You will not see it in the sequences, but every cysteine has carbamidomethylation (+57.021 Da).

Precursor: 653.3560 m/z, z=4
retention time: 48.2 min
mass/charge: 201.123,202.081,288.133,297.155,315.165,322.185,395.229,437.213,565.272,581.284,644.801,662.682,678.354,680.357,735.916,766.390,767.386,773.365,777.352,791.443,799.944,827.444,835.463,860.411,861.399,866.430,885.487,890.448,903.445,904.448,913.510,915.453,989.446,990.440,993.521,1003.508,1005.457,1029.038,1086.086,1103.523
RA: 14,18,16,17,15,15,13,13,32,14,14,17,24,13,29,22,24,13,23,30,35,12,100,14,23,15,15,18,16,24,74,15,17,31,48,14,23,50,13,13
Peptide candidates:
  AAQGLLACGVAQGALRSNYVLKGHR (90%)
Monoisotopic mass: 2609.3973 Da
Error: -0.9 ppm
Matched intensity: 42%
Precursor neutral mass: 2609.395 Da
Order not fixed by the main ion series: A1-L6, G9-V10, G13-R25
Annotation: 835.463 -> y15++ | 913.510 -> y17++ | 1029.038 -> y19++ | 993.521 -> y18++ | 799.944 -> y14++ | 735.916 -> y13++ | 767.386 -> b8-H2O | 202.081 -> internal SN | 662.682 -> y18+++

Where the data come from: The sample was taken from Homo sapiens. Sample conditions: material: urine; method: MStern blot, Q Exactive, 75 min gradient, DDA. Enzyme: trypsin. Fragmentation type: HCD.